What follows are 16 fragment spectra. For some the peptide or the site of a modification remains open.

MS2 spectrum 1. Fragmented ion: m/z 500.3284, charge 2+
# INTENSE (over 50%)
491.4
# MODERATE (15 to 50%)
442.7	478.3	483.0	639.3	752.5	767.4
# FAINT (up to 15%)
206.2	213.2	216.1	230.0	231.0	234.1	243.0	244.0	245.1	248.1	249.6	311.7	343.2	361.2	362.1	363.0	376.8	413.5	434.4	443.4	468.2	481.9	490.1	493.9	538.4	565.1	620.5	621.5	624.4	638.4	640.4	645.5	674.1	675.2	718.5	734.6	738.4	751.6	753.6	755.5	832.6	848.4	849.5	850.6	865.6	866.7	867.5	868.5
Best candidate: DK[Label:2H(4)]ITR[Label:13C(6)]PGAK[Label:2H(4)]
Posterior probability: 99%
Elemental formula: C36[13C]6H68[2H]8N14O13 | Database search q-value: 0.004 | Protein: DnaJ homolog subfamily B member 11 (DNAJB11, Q9UBS4) | Residues: 290-298
Fragment annotation:
230.0 → b2-H2O
248.1 → b2
343.2 → b3-H2O
361.2 → b3
362.1 → b3 isotope
376.8 → y7++
442.7 → y8++
491.4 → parent-H2O++
538.4 → y5
624.4 → b5
639.3 → y6
640.4 → y6 isotope
752.5 → y7
753.6 → y7 isotope
849.5 → b8
866.7 → y8-H2O

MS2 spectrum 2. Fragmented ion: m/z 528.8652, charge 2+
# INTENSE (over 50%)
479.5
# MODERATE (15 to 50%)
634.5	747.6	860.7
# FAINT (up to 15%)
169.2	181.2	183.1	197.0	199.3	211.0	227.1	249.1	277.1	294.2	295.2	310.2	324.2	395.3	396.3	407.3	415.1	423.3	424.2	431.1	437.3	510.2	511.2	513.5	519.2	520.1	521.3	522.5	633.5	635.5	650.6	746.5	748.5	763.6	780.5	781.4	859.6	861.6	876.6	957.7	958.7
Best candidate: VPLILNLIR[Label:13C(6)]
Posterior probability: 99%
Elemental formula: C44[13C]6H91N13O11 | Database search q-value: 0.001 | Protein: Mediator of RNA polymerase II transcription subunit 1 (MED1, Q15648) | Residues: 404-412
Fragment annotation:
181.2 → y1
197.0 → b2
294.2 → y2
310.2 → b3
395.3 → a4
407.3 → y3
423.3 → b4
424.2 → b4 isotope
479.5 → y8++
520.1 → parent-H2O++
521.3 → y4
522.5 → y4 isotope
633.5 → b6-NH3
634.5 → y5
635.5 → y5 isotope
747.6 → y6
748.5 → y6 isotope
860.7 → y7
861.6 → y7 isotope
876.6 → b8
957.7 → y8
958.7 → y8 isotope

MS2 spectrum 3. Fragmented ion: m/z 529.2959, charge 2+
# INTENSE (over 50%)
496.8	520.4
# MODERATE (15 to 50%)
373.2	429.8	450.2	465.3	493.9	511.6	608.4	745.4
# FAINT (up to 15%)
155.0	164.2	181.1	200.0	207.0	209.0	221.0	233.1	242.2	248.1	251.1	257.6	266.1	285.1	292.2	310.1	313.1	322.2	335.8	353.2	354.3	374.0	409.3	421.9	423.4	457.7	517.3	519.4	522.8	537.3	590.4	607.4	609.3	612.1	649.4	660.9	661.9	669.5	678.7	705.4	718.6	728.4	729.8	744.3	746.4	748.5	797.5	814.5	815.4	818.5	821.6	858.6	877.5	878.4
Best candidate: AGALHAQVER[Label:13C(6)]
Posterior probability: 99%
Elemental formula: C38[13C]6H74N16O14 | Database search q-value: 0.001 | Protein: Myb-binding protein 1A (MYBBP1A, Q9BQG0) | Residues: 897-906
Fragment annotation:
181.1 → y1
200.0 → b3
285.1 → a4
310.1 → y2
313.1 → b4
373.2 → y6++
409.3 → y3
429.8 → y7++
450.2 → b5
465.3 → y8++
493.9 → y9++
519.4 → y4-H2O
520.4 → parent-H2O++
537.3 → y4
608.4 → y5
609.3 → y5 isotope
649.4 → b7
728.4 → y6-NH3
745.4 → y6
746.4 → y6 isotope
748.5 → b8
877.5 → b9
878.4 → b9 isotope

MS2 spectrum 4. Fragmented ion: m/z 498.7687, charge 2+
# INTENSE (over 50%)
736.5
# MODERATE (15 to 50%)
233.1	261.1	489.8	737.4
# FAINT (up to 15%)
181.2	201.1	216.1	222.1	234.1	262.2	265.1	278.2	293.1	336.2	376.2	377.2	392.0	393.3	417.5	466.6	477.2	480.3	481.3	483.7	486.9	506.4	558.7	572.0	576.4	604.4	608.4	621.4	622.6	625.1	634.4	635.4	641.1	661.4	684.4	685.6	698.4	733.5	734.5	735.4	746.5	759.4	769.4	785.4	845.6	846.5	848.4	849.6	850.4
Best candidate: FLDDLGNAK[Label:2H(4)]
Posterior probability: 99%
Elemental formula: C44H65[2H]4N11O15 | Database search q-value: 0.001 | Protein: BAG family molecular chaperone regulator 2 (BAG2, O95816) | Residues: 124-132
Fragment annotation:
233.1 → a2
261.1 → b2
336.2 → y3
376.2 → b3
377.2 → b3 isotope
393.3 → y4
489.8 → parent-H2O++
506.4 → y5
576.4 → a5
621.4 → y6
736.5 → y7
737.4 → y7 isotope
849.6 → y8
850.4 → y8 isotope

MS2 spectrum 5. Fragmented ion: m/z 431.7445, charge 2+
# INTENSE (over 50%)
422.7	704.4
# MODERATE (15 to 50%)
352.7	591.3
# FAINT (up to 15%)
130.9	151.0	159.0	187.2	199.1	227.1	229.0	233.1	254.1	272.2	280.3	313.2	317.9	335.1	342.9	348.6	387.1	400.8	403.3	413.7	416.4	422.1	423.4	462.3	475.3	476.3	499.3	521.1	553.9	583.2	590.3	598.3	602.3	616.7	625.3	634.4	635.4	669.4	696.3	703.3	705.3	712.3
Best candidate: GTLDPVEK[Label:2H(4)]
Posterior probability: 99%
Elemental formula: C37H59[2H]4N9O14 | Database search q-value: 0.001 | Protein: Heat shock cognate 71 kDa protein (HSPA8, P11142) | Residues: 312-319
Fragment annotation:
159.0 → b2
254.1 → b3-H2O
352.7 → y6++
387.1 → b4
403.3 → y7++
422.7 → parent-H2O++
476.3 → y4
591.3 → y5
704.4 → y6
705.3 → y6 isotope
712.3 → b7

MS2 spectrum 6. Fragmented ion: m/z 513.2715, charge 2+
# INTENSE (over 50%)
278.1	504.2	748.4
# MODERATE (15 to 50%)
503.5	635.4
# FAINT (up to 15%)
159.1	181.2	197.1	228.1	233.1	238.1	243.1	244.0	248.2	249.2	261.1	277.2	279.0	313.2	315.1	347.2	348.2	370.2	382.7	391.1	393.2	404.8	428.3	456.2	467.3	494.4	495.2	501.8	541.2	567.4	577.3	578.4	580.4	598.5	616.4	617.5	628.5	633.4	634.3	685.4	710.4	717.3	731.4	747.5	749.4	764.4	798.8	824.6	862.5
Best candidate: YNIELDPR[Label:13C(6)]
Posterior probability: 98%
Elemental formula: C39[13C]6H70N12O15 | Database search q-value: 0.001
Fragment annotation:
181.2 → y1
261.1 → b2-NH3
278.1 → b2 or y2
391.1 → b3
393.2 → y3
504.2 → parent-H2O++
633.4 → b5
634.3 → b5 isotope
635.4 → y5
748.4 → y6 or b6

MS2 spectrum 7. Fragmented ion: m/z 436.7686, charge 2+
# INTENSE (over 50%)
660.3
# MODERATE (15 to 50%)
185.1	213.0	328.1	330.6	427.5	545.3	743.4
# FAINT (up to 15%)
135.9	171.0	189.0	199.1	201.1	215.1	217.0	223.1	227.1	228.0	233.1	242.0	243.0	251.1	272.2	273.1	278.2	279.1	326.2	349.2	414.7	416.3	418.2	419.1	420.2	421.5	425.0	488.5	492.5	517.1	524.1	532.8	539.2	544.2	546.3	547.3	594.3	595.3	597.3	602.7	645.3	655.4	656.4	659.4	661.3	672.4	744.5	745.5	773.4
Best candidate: VIDPVAPR[Label:13C(6)]
Posterior probability: 99%
Elemental formula: C33[13C]6H67N11O11 | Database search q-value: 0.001 | Protein: Bifunctional glutamate/proline--tRNA ligase (EPRS1, P07814) | Residues: 499-506
Fragment annotation:
185.1 → a2
213.0 → b2
273.1 → y5++
278.2 → y2
328.1 → b3
330.6 → y6++
349.2 → y3
427.5 → parent-H2O++
524.1 → b5
545.3 → y5
546.3 → y5 isotope
595.3 → b6
660.3 → y6
661.3 → y6 isotope

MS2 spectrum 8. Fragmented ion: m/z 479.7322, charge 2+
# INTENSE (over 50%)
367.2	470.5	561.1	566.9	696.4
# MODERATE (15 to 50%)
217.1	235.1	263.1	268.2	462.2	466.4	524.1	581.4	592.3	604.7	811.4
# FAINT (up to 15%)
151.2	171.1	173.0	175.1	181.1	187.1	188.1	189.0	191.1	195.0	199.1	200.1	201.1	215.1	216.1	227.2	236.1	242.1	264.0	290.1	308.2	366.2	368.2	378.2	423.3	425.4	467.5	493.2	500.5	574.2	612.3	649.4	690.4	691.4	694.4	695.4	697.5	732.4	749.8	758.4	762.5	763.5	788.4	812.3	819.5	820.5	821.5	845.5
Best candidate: FDDDVVSR[Label:13C(6)]
Posterior probability: 99%
Elemental formula: C34[13C]6H61N11O16 | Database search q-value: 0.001 | Protein: Ubiquitin carboxyl-terminal hydrolase 7 (USP7, Q93009) | Residues: 480-487
Fragment annotation:
181.1 → y1
235.1 → a2
263.1 → b2
268.2 → y2
367.2 → y3
368.2 → y3 isotope
378.2 → b3
466.4 → y4
470.5 → parent-H2O++
493.2 → b4
574.2 → b5-H2O
581.4 → y5
592.3 → b5
691.4 → b6
696.4 → y6
697.5 → y6 isotope
811.4 → y7
812.3 → y7 isotope

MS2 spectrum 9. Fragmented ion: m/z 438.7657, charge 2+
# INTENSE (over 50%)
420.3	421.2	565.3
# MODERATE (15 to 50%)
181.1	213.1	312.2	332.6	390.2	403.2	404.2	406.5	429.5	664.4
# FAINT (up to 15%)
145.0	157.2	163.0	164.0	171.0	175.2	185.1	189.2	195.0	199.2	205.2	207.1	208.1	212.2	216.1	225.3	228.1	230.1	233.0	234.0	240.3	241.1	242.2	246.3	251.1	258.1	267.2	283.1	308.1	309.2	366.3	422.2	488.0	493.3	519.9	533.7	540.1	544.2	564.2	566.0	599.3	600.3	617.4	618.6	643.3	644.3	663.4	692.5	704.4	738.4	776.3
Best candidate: no reliable match

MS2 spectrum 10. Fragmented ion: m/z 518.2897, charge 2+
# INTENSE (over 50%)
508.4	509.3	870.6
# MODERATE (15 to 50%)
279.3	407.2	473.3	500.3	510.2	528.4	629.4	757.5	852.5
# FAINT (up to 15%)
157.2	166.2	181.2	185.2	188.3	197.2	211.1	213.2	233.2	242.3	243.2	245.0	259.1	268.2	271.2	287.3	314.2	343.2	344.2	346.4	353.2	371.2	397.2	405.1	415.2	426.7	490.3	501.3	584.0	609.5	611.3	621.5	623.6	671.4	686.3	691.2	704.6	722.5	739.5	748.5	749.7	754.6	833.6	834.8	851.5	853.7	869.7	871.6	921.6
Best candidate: ALETLTGALF
Posterior probability: 99%
Elemental formula: C48H78N10O15 | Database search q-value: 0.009 | Protein: H/ACA ribonucleoprotein complex subunit DKC1 (DKC1, O60832) | Residues: 172-181
Fragment annotation:
157.2 → a2
166.2 → y1
185.2 → b2
279.3 → y2
314.2 → b3
397.2 → b4-H2O
407.2 → y4
415.2 → b4
490.3 → y5-H2O
508.4 → y5
528.4 → b5
611.3 → b6-H2O
621.5 → y6
629.4 → b6
686.3 → b7
722.5 → y7
739.5 → b8-H2O
757.5 → b8
851.5 → y8
852.5 → b9-H2O
853.7 → b9-H2O isotope
870.6 → b9
871.6 → b9 isotope

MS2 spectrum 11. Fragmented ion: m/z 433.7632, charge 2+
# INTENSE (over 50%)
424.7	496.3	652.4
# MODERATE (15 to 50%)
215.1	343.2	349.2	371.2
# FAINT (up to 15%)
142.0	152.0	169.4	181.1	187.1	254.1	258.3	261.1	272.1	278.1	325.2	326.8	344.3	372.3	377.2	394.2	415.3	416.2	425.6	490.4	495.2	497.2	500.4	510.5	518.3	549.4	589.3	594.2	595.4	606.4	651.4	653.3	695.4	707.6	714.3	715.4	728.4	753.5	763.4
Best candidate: LFLSGAPR[Label:13C(6)]
Posterior probability: 60%
Fragment annotation:
181.1 → y1
278.1 → y2
349.2 → y3
377.2 → y7++
424.7 → parent-H2O++
518.3 → b5
753.5 → y7

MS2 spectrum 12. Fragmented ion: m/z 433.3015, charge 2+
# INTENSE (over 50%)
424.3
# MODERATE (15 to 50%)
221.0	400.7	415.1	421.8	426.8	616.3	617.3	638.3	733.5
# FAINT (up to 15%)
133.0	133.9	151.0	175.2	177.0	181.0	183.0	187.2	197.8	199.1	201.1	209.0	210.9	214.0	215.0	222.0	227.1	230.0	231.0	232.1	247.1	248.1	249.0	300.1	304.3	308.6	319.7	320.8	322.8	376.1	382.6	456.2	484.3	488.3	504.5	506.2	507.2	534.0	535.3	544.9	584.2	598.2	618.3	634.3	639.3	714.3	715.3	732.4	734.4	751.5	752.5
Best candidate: K[Label:2H(4)]VVLVDGK[Label:2H(4)]
Posterior probability: 98%
Elemental formula: C39H64[2H]8N10O11 | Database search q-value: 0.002 | Protein: Ankyrin repeat and SAM domain-containing protein 1A (ANKS1A, Q92625) | Residues: 465-472
Fragment annotation:
133.0 → y1-H2O
151.0 → y1
215.0 → b2-NH3
232.1 → b2
424.3 → parent-H2O++
535.3 → y5
634.3 → y6
733.5 → y7
734.4 → y7 isotope

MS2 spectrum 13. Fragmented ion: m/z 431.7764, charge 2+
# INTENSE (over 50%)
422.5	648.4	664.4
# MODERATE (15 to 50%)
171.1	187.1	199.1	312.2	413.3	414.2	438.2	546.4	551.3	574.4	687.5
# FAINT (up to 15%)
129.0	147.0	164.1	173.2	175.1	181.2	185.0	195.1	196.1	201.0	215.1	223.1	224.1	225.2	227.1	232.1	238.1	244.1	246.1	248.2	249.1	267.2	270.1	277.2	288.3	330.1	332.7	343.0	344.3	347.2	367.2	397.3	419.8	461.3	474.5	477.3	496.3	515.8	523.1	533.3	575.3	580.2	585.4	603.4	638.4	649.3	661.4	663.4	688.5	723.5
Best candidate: VVLLAEGR[Label:13C(6)]
Posterior probability: 99%
Elemental formula: C32[13C]6H69N11O11 | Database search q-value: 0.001 | Protein: S-adenosylhomocysteine hydrolase-like protein 1 (AHCYL1, O43865) | Residues: 434-441
Fragment annotation:
164.1 → y1-NH3
171.1 → a2
199.1 → b2
238.1 → y2
312.2 → b3
332.7 → y6++
367.2 → y3
397.3 → a4
422.5 → parent-H2O++
438.2 → y4
496.3 → b5
533.3 → y5-H2O
551.3 → y5
664.4 → y6

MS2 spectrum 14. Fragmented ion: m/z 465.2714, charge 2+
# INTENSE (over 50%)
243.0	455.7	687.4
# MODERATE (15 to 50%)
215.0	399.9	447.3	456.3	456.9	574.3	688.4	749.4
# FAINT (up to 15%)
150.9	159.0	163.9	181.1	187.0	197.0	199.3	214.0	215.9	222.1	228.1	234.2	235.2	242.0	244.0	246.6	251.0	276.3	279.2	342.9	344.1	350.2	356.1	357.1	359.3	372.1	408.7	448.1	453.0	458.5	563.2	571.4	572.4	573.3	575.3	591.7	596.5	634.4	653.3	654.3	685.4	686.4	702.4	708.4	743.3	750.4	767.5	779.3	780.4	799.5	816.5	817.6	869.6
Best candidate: IEISQHAK[Label:2H(4)]
Posterior probability: 99%
Elemental formula: C40H64[2H]4N12O13 | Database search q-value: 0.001 | Protein: Large ribosomal subunit protein eL43 (RPL37A, P61513) | Residues: 29-36
Fragment annotation:
215.0 → a2
222.1 → y2
243.0 → b2
344.1 → y6++
356.1 → b3
359.3 → y3
399.9 → y7-H2O++
408.7 → y7++
456.3 → parent-H2O++
571.4 → b5
574.3 → y5
575.3 → y5 isotope
687.4 → y6
688.4 → y6 isotope
708.4 → b6
779.3 → b7
780.4 → b7 isotope
799.5 → y7-NH3
816.5 → y7
817.6 → y7 isotope

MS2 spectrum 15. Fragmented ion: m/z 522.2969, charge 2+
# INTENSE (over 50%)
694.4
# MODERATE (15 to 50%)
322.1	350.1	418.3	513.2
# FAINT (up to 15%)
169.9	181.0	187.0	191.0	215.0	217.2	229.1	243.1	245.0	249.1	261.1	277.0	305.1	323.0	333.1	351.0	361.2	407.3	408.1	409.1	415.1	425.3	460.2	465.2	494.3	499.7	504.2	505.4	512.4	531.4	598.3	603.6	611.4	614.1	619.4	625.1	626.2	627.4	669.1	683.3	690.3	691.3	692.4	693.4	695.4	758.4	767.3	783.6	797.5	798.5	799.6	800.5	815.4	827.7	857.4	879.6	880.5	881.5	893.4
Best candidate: YWYLGPLK[Label:2H(4)]
Posterior probability: 99%
Elemental formula: C54H70[2H]4N10O11 | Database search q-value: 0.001 | Protein: Acylglycerol kinase, mitochondrial (AGK, Q53H12) | Residues: 224-231
Fragment annotation:
322.1 → a2
350.1 → b2
351.0 → b2 isotope
361.2 → y3
418.3 → y4
513.2 → b3
531.4 → y5
598.3 → a4
626.2 → b4
627.4 → b4 isotope
683.3 → b5
694.4 → y6
695.4 → y6 isotope
880.5 → y7
881.5 → y7 isotope
893.4 → b7

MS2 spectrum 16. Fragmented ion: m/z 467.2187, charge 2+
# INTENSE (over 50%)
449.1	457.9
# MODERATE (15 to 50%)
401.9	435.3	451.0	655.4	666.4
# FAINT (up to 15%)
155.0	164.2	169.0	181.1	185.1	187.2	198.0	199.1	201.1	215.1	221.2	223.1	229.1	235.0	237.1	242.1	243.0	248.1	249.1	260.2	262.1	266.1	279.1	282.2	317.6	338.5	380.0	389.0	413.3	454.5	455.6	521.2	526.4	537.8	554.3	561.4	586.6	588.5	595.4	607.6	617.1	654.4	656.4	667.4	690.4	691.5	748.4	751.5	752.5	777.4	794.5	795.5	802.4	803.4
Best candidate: MM[Oxidation]EIMTR[Label:13C(6)]
Posterior probability: 95%
Elemental formula: C30[13C]6H66N10O12S3 | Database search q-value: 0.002 | Protein: Small ribosomal subunit protein eS1 (RPS3A, P61247) | Residues: 168-174
Fragment annotation:
181.1 → y1
279.1 → b2
282.2 → y2
401.9 → y6++
413.3 → y3
457.9 → parent-H2O++
521.2 → b4
526.4 → y4
655.4 → y5
656.4 → y5 isotope
802.4 → y6
803.4 → y6 isotope

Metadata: Source organism: Homo sapiens. Recorded for this sample: strain: Flp-In T-REx 293; material: cells; time: 3 h induction. enzyme=trypsin. Data were collected on LTQ Orbitrap Elite. MS2 resolution: low (0.5 m/z tolerance).